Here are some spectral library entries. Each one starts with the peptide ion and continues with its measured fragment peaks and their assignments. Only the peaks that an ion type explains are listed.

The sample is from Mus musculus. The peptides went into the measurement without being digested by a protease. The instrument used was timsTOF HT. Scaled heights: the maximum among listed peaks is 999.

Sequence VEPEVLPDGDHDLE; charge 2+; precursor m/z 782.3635
    229.116 82 b2
    326.170 314 b3
    437.202 44 b4-H2O
    439.255 180 internal-PEVL
    513.235 61 y4
    554.281 159 b5
    594.778 100 b11^2
    667.369 100 b6
    668.307 999 y12^2
    897.361 405 y8
    1010.442 111 y9
    1109.520 47 y10
Confidence: almost certain

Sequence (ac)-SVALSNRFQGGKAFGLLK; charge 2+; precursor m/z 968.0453
    300.153 999 b3
    413.236 684 b4
    500.268 481 b5
    577.366 603 y5
    648.410 374 y6
    770.416 742 b7
    833.519 470 y8
    890.541 379 y9
    894.988 486 b17^2
    895.007 449 y17-NH3^2
    959.043 945 prec-H2O^2
Confidence: almost certain

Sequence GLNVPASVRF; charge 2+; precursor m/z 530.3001
    285.153 135 b3
    338.692 42 y6^2
    382.207 15 internal-NVPA
    384.224 41 b4
    463.271 12 b5-H2O
    508.292 12 y4
    511.298 27 internal-PASVR
    521.295 17 prec-H2O^2
    579.329 96 y5
    659.348 23 y6-NH3
    676.378 999 y6
    775.449 28 y7
    889.498 27 y8
Confidence: almost certain

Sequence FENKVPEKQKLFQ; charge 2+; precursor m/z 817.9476
    342.212 107 internal-NKV
    407.232 43 y3
    509.290 53 y8^2
    519.257 424 b4
    535.325 202 y4
    549.828 48 y9-H2O^2
    590.329 48 a5
    600.313 81 b5-H2O
    601.306 83 b5-NH3
    614.835 69 b10^2
    618.326 999 b5
    663.376 40 y5
    671.383 96 b11^2
    671.879 148 b11^2 13C
    679.896 141 y11^2
    724.435 88 internal-PEKQKL
    736.408 67 b12-NH3^2
    744.915 277 b12^2
    745.419 285 b12^2 13C
    791.473 92 y6
    808.944 62 prec-H2O^2
    999.561 44 y8-H2O
    1017.572 513 y8
Confidence: almost certain